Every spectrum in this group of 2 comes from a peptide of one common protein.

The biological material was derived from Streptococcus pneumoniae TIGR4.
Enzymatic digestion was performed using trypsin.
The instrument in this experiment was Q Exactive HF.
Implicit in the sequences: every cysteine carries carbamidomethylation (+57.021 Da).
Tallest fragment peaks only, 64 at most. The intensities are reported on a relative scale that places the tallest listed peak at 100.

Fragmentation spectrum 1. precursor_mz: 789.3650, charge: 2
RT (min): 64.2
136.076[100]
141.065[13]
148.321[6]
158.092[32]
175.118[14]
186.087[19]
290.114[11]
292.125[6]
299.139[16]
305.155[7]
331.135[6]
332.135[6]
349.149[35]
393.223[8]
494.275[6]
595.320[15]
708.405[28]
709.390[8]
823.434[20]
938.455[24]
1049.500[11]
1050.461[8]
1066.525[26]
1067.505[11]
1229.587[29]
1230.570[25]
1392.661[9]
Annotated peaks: 175.118 -> y1 +R, 393.223 -> y3 +AF, 494.275 -> y4 +T, 595.320 -> y5 +T, 708.405 -> y6 +L, 823.434 -> y7 +D, 938.455 -> y8 +D, 1066.525 -> y9 +Q, 1229.587 -> y10 +Y, 1392.661 -> y11 +Y, 186.087 -> b2 +NA, 349.149 -> b3 +Y, 1049.500 -> y9-NH3, 331.135 -> b3-H2O, 158.092 -> a2, 136.076 -> imm Y
Peptide: NAYYQDDLTTAFR
Certainty: near certain

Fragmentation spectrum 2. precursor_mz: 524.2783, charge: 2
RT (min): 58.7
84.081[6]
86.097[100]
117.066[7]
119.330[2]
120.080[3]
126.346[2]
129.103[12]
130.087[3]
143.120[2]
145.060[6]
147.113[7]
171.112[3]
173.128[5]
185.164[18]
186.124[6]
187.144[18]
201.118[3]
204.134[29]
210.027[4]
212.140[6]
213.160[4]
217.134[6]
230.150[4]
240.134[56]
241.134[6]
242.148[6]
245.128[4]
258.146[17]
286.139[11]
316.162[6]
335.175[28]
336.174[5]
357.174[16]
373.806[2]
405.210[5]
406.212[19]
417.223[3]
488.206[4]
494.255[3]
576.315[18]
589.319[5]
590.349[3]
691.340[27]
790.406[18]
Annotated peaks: 147.113 -> y1 +K, 204.134 -> y2 +G, 335.175 -> y3 +M, 406.212 -> y4 +A, 576.315 -> y6 +GL, 691.340 -> y7 +D, 790.406 -> y8 +V, 145.060 -> b2 +GS, 258.146 -> b3 +L, 129.103 -> y1-H2O, 130.087 -> y1-NH3, 186.124 -> y2-H2O, 240.134 -> b3-H2O, 117.066 -> a2, 230.150 -> a3, 171.112 -> GL internal, 185.164 -> LV-CO internal, 213.160 -> LV internal, 242.148 -> GLA internal, 286.139 -> DGL internal, 357.174 -> DGLA internal, 84.081 -> imm K-NH3, 86.097 -> imm L/I
Peptide: GSLVDGLAMGK
Certainty: near certain

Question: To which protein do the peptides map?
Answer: Methyltransferase (SP_1378, A0A0H2UQI1).

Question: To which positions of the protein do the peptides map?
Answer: NAYYQDDLTTAFR (89-101), GSLVDGLAMGK (207-217).

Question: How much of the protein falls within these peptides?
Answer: The peptides cover 24 of the 390 residues, i.e. 6%.